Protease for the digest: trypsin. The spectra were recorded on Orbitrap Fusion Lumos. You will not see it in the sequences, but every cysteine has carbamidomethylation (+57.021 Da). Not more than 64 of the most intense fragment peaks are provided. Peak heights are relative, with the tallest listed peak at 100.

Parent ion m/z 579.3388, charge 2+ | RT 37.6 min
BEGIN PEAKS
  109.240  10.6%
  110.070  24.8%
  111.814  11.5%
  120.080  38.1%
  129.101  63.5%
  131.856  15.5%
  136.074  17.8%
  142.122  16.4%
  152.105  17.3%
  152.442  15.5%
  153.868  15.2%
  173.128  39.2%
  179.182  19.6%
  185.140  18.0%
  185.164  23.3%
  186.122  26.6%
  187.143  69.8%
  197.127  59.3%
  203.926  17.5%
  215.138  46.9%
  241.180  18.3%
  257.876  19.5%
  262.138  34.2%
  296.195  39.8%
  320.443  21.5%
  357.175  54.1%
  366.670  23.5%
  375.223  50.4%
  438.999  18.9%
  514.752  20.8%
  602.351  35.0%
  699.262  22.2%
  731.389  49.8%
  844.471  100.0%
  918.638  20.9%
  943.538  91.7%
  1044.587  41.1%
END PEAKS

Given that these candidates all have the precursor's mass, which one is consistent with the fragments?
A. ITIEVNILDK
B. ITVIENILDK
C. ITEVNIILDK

B fits best. Looking at matched b and y ions, we get 6 for A, 8 for B and 5 for C.

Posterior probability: 99%
Fragment annotation:
ion	m/z
y1-H2O	129.101
a2	187.143
b2-H2O	197.127
b2	215.138
y2	262.138
b3-H2O	296.195
int. IEN	357.175
y3	375.223
y5	602.351
y6	731.389
y7	844.471
y8	943.538
y9	1044.587